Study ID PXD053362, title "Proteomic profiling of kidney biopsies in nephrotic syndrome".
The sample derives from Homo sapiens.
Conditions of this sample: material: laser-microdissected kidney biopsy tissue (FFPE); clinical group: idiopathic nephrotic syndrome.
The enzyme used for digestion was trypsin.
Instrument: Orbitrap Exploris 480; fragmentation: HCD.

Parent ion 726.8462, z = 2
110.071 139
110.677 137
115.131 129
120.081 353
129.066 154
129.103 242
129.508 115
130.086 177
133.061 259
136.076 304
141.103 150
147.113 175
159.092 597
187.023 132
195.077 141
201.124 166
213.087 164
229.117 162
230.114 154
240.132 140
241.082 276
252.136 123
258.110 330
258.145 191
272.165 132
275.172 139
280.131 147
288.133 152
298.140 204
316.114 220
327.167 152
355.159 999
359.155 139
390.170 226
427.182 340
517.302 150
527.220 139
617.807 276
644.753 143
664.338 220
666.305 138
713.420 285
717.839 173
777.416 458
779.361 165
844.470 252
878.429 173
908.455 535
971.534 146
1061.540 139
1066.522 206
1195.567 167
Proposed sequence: QETWMLM[Oxidation]ELQK
Certainty: 0.99
Formula: C63H101N15O20S2; Matched intensity: 41%; Observed mass: 1451.678 Da
Marked peaks: 129.103 (y(1)-H2O); 130.086 (y(1)-NH3); 147.113 (y(1)); 159.092 (immonium W); 230.114 (a(2)); 241.082 (b(2)-NH3); 258.110 (b(2)); 258.145 (y(2)-NH3); 275.172 (y(2)); 359.155 (b(3)); 390.170 (int. LM[Oxidation]E); 517.302 (y(4)); 527.220 (b(4)-H2O); 664.338 (y(5)); 713.420 (y(6)-CH4SO); 717.839 (precursor-H2O++); 777.416 (y(6)); 908.455 (y(7)); 1195.567 (y(9))